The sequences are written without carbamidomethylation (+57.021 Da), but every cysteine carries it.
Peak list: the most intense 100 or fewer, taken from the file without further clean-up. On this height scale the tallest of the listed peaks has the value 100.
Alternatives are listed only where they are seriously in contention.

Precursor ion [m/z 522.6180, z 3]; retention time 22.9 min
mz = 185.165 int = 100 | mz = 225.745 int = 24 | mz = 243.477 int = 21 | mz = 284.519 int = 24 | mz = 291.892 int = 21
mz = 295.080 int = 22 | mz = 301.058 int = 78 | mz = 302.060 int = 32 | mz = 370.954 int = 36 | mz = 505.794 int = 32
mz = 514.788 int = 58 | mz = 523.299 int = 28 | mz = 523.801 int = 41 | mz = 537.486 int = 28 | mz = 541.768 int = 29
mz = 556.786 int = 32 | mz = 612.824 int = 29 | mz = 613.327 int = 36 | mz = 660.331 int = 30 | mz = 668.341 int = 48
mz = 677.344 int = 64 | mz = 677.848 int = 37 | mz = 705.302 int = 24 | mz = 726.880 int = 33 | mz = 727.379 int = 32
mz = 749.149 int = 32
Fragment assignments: 185.165 = a2, 612.824 = y10 2+, 613.327 = y10 2+ isotope, 668.341 = y11-H2O 2+, 677.344 = y11 2+, 677.848 = y11 2+ isotope, 726.880 = y12 2+, 727.379 = y12 2+ isotope
Call: LVELKDQQAQTHR
Certainty: 0.90
Next best: nothing close
Formula: C66H112N22O22
Precursor error: +0.0 ppm
Share of listed intensity explained: 39%
Bond coverage: 3 of 12
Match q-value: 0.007
Protein's organism: Chaetomium thermophilum
Measured neutral mass: 1564.832 Da
Stretches of unproven order: L4-R13

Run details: The sample was sourced from Thermochaetoides thermophila. Sample conditions: material: purified mitochondrial complex I. The digestion used trypsin. Fragment spectra were generated by HCD and measured on Orbitrap Fusion Lumos.